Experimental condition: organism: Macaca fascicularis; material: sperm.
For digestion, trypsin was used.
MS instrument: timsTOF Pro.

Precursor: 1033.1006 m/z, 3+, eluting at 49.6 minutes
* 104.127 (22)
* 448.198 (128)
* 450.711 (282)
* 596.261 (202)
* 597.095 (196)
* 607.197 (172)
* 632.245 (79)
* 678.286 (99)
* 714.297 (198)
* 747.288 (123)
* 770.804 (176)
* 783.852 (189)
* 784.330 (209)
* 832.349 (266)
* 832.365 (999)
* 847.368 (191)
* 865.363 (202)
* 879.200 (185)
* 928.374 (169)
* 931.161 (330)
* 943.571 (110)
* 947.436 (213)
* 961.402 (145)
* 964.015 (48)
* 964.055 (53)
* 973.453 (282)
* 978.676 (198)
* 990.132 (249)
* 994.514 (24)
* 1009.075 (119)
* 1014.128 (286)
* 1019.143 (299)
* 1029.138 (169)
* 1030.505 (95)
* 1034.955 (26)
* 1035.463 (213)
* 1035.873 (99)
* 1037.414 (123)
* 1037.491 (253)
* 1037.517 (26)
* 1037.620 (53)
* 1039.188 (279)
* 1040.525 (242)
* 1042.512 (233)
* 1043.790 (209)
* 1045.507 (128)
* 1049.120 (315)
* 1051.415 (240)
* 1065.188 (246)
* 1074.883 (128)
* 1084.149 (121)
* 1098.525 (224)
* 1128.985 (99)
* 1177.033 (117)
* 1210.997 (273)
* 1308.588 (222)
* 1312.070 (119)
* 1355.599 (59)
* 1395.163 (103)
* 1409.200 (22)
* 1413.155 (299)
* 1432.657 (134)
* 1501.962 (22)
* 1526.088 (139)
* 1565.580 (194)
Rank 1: MC(+57.02)ALTTYSEDYVPPYDYQPHAYPC(+57.02)R
Reliability: strong
Modified residues: carbamidomethylation on C2 and carbamidomethylation on C24
Precursor error: -9.4 ppm
Explained intensity: 17%
Backbone bonds with an ion: 7 of 24
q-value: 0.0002
Ion assignments: y13 2+ (832.37); y7 2+ (450.71); y9 2+ (596.26); y12 2+ (783.85); b8 (928.37); b6 (678.29); y18 2+ (1128.99)